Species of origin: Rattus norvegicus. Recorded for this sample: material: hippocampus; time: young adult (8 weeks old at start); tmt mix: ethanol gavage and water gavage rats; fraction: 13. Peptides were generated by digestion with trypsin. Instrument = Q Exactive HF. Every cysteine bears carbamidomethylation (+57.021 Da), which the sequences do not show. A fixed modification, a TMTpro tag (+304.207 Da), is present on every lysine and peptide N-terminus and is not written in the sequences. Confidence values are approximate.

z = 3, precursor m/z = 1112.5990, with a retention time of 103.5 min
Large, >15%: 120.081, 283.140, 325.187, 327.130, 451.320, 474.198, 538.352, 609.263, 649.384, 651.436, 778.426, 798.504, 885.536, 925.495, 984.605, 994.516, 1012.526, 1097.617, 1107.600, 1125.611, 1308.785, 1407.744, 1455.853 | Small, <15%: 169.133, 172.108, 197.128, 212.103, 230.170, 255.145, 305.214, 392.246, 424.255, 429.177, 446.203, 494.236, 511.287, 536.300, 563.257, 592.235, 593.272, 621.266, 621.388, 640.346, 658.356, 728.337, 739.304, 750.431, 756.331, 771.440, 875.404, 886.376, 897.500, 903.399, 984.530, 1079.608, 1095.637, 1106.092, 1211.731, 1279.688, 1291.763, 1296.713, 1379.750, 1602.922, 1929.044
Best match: SGSLEFSIPGQPNDFFPVQVSFISK [high]
PTMs: only the fixed ones
Calculated monoisotopic mass: 3334.7735 Da
Bonds covered: 19 of 24
Protein match: Coatomer subunit delta (Arcn1, Q66H80)
Taxon: Rattus norvegicus
Residues the ladder does not order: G2-S3, P9-G10, P12-D14, V18-Q19
Interpreted peaks:
120.081,imm. F
169.133,internal PV-CO
197.128,internal PV
212.103,internal PN
283.140,internal PGQ
305.214,intact tag
325.187,internal PVQ
327.130,internal PND
392.246,b1
424.255,internal PVQV
451.320,y1
474.198,internal PNDF
494.236,internal PGQPN
511.287,internal PVQVS
536.300,b3
538.352,y2
609.263,internal PGQPND
621.266,internal PNDFF
621.388,a4
649.384,b4
651.436,y3
658.356,internal PVQVSF
750.431,a5
778.426,b5
798.504,y4
885.536,y5
897.500,a6
925.495,b6
984.530,a7
984.605,y6
994.516,b7-H2O
1012.526,b7
1095.637,y7-NH3
1097.617,a8
1106.092,y17 2+
1107.600,b8-H2O
1125.611,b8
1211.731,y8
1279.688,b10
1291.763,y9-NH3
1308.785,y9
1379.750,a11
1407.744,b11
1455.853,y10
1602.922,y11
1929.044,y14